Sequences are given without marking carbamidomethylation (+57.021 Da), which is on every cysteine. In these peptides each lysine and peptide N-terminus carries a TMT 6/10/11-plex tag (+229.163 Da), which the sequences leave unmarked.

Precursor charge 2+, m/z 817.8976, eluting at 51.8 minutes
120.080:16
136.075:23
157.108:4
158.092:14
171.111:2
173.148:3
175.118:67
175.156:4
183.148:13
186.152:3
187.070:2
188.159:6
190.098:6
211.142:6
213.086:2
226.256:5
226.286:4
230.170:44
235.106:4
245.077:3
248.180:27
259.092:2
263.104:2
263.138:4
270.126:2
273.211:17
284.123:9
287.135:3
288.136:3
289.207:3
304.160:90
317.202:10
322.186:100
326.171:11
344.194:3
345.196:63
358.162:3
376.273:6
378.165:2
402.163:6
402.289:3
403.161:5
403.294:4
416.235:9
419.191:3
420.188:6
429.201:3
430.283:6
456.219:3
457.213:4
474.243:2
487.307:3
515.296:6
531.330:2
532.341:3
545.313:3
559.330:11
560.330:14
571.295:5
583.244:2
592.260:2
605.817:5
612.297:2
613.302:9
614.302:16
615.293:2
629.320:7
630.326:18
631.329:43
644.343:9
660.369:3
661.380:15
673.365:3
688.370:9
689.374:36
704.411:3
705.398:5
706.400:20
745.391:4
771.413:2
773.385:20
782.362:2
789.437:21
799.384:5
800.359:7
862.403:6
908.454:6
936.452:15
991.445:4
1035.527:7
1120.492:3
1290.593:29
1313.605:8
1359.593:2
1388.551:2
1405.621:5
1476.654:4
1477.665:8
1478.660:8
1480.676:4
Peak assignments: 120.080 = immonium F, 136.075 = immonium Y, 157.108 = y_1-H2O, 158.092 = y_1-NH3, 175.118 = y_1, 230.170 = cleaved tag, 317.202 = a_1, 322.186 = y_2, 345.196 = b_1, 358.162 = int(VEE), 378.165 = int(VYD), 416.235 = b_2, 420.188 = y_3-NH3, 487.307 = a_3, 515.296 = b_3, 583.244 = y_4-NH3, 644.343 = b_4, 745.391 = a_5, 773.385 = b_5, 862.403 = y_6, 908.454 = a_6, 936.452 = b_6, 991.445 = y_7, 1035.527 = b_7, 1120.492 = y_8, 1290.593 = y_10, 1313.605 = b_9
Putative IDs:
* N(+0.98)AVEEYVYDFR 99%
Modifications: deamidation on N1; Calculated mass: 1633.7827 Da; Precursor error: -1.3 ppm; Intensity explained: 45%; Bond coverage: 9 of 10; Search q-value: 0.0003; Species: Homo sapiens

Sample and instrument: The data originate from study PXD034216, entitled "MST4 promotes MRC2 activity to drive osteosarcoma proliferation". The sample was taken from Homo sapiens. Sample details: strain: SaOS-2; material: osteosarcoma cells; tmt mix: MST4 overexpression and empty vector control, three replicates each. Proteolytic enzyme: trypsin. Peptides were fragmented with HCD and the spectra were recorded on Orbitrap Fusion.